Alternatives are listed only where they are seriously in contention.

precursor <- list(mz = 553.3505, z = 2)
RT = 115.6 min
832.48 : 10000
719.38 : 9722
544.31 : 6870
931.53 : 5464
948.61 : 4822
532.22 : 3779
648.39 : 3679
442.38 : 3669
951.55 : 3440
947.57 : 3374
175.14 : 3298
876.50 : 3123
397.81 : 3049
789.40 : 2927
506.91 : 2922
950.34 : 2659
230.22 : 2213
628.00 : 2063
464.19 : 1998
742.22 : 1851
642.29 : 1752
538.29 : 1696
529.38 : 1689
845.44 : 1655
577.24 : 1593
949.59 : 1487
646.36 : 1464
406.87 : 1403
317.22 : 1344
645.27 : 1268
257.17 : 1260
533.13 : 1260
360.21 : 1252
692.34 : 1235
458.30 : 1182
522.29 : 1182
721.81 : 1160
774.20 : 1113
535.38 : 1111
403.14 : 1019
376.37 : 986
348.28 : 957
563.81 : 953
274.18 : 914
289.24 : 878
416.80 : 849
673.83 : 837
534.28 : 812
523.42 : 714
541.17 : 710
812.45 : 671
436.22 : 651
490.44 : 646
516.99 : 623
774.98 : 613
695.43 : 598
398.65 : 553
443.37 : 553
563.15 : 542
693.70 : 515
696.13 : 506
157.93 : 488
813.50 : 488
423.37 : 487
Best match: [+229.1629]-SFLAALVR 99%
Modifications: a TMT 6/10/11-plex tag on the N-terminus | Share of listed intensity explained: 43% | Bond coverage: 7 of 7 | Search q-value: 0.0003 | Protein match: Vps51 (PAPYR_5388, A0ABQ8UI03) | Species: Paratrimastix pyriformis
Peaks accounted for: {"832.48": "b6", "719.38": "b5", "544.31": "precursor-18^2", "931.53": "b7", "648.39": "b4", "175.14": "y1", "789.40": "y7", "464.19": "b2", "642.29": "y6", "529.38": "y5", "577.24": "b3", "317.22": "b1", "458.30": "y4", "274.18": "y2", "289.24": "a1", "436.22": "a2"}

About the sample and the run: The specimen is from Paratrimastix pyriformis. Experimental condition: material: cells; tmt channels: differential centrifugation subcellular fractions (LOPIT). Proteolysis: trypsin. Spectra were acquired by CID fragmentation; the instrument was Orbitrap Fusion. Fragments were measured at unit resolution, so match them within 0.5 m/z.